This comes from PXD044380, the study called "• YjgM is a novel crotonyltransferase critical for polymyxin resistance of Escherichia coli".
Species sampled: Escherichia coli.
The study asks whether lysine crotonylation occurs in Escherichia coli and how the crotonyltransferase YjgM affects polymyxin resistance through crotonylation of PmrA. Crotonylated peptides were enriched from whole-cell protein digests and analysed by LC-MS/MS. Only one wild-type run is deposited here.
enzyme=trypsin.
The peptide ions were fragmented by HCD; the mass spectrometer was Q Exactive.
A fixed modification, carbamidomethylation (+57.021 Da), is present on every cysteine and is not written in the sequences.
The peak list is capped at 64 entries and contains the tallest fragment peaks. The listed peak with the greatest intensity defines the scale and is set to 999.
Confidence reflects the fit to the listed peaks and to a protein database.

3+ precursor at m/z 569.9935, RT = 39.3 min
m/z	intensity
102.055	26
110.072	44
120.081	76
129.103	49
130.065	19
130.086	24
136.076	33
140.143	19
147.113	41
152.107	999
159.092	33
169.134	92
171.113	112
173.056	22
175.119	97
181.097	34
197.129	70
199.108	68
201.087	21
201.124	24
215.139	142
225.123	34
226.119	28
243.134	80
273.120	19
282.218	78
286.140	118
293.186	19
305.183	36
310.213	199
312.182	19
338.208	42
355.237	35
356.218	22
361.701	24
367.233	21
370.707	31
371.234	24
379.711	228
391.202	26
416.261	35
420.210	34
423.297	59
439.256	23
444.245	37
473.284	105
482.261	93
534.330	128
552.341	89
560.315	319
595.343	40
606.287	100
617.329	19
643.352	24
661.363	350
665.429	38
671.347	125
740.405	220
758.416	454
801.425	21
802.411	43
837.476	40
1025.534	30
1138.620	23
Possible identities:
- ELLK[+68.0262]LGDLPTSGQIR [almost certain, 99%]
Theoretical neutral mass: 1706.9567 Da
Error: +1.2 ppm
Bonds covered: 11 of 14
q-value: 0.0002
From protein: DNA-directed RNA polymerase subunit beta (rpoB, P0A8V4)
Location: 1197-1211
Species: Escherichia coli
Stretches of unproven order: E1-L2, G6-D7, Q13-I14
Explained peaks: 102.055 -> a(1), 171.113 -> internal LG, 173.056 -> internal GD, 175.119 -> y(1), 181.097 -> internal PT-18, 199.108 -> internal PT, 215.139 -> a(2), 225.123 -> b(2)-18, 243.134 -> b(2), 273.120 -> internal SGQ, 282.218 -> internal LK[+68.0262]-28, 286.140 -> internal LGD, 310.213 -> internal LK[+68.0262], 338.208 -> b(3)-18, 356.218 -> b(3), 367.233 -> internal K[+68.0262]LG, 370.707 -> y(7)-18^2, 379.711 -> y(7)^2, 416.261 -> y(3), 423.297 -> internal LLK[+68.0262], 473.284 -> y(4), 482.261 -> internal K[+68.0262]LGD, 534.330 -> b(4)-18, 552.341 -> b(4), 560.315 -> y(5), 643.352 -> y(6)-18, 661.363 -> y(6), 665.429 -> b(5), 740.405 -> y(7)-18, 758.416 -> y(7), 837.476 -> b(7), 1025.534 -> y(10)-18, 1138.620 -> y(11)-18